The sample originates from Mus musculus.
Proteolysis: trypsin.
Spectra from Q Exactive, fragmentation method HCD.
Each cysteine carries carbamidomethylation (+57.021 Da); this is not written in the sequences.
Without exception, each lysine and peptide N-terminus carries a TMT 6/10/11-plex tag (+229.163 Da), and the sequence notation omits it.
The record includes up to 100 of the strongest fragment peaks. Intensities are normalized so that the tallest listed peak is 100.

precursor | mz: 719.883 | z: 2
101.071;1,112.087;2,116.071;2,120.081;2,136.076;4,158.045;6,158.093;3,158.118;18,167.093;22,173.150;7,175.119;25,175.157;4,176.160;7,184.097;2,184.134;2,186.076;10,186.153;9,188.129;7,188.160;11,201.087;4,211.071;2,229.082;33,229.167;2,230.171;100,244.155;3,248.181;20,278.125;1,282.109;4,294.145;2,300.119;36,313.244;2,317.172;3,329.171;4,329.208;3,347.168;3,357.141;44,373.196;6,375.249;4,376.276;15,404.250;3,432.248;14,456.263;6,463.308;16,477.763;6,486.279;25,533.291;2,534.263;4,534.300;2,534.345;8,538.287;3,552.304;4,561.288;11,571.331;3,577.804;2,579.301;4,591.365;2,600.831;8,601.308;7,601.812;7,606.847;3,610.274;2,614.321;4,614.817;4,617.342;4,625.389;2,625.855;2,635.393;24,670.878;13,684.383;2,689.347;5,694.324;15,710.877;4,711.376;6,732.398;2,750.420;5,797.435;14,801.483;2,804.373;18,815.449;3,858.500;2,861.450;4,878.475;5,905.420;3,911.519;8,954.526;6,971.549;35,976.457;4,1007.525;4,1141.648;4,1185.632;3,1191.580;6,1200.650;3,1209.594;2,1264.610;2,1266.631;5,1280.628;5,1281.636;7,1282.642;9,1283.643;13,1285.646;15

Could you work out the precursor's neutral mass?
1437.751 Da, which is the difference m/z − 1.00728 multiplied by 2.

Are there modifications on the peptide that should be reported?
Yes; oxidation on W1.

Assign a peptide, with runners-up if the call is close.
W[Oxidation]EQDTASK
Assignment confidence: 90%

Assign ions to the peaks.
{"tag ion": 230.171, "y4": 635.393, "b4": 804.373, "y2": 463.308, "y1": 376.276, "b1": 432.248, "b2": 561.288, "y3": 534.345, "p-NH3(2+)": 711.376, "y5": 750.420, "b3": 689.347, "y6": 878.475, "p-H2O(2+)": 710.877, "b6": 976.457, "y6-NH3": 861.450, "y7": 1007.525, "b5": 905.420, "a1": 404.250, "a2": 533.291, "imm. Q": 101.071}

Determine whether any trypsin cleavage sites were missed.
Missed cleavages: none.

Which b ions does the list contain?
b1, b2, b3, b4, b5 and b6.